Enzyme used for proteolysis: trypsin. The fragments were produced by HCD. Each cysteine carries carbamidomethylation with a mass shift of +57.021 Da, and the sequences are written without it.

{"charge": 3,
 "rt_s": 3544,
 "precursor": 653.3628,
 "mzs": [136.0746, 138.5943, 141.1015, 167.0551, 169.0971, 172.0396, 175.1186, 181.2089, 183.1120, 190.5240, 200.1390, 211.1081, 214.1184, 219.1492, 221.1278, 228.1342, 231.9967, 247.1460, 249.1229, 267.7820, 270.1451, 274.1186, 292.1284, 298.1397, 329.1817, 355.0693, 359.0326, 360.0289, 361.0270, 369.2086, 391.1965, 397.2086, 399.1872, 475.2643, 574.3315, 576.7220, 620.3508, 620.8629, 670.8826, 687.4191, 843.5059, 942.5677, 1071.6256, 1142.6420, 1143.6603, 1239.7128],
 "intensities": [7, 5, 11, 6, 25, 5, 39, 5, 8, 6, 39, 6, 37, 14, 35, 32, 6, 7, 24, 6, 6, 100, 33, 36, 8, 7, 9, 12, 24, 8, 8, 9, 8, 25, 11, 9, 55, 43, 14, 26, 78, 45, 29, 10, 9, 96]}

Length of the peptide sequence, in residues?
Number of residues: 18.

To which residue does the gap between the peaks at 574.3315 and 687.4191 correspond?
The spacing of 113.0876 matches leucine or isoleucine (L/I), whose residue mass is 113.0841.

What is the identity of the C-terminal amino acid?
R (arginine).

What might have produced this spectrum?
[Carbamyl]-TFVNITPAEVGVLVGKDR [99%]

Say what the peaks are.
274.1186 = b2-H2O+, 1239.7128 = y12+, 843.5059 = y8+, 620.3508 = y12++, 942.5677 = y9+, 175.1186 = y1+, 200.1390 = int. NI-CO, 214.1184 = int. VN, 298.1397 = int. PAE, 292.1284 = b2+, 228.1342 = int. NI, 1071.6256 = y10+, 687.4191 = y6+, 475.2643 = y4+, 169.0971 = int. PA, 219.1492 = int. FV-CO, 670.8826 = y13++, 141.1015 = int. PA-CO, 574.3315 = y5+, 1142.6420 = y11+, 397.2086 = int. PAEV, 391.1965 = b3+, 329.1817 = int. NIT, 399.1872 = int. TPAE, 247.1460 = int. FV, 270.1451 = int. TPA

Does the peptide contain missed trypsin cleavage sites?
After K16; 1 in total.

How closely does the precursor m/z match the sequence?
Calculated m/z: 653.3617; error: +1.7 ppm.

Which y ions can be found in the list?
y1, y4, y5, y6, y8, y9, y10, y11, y12 and y13.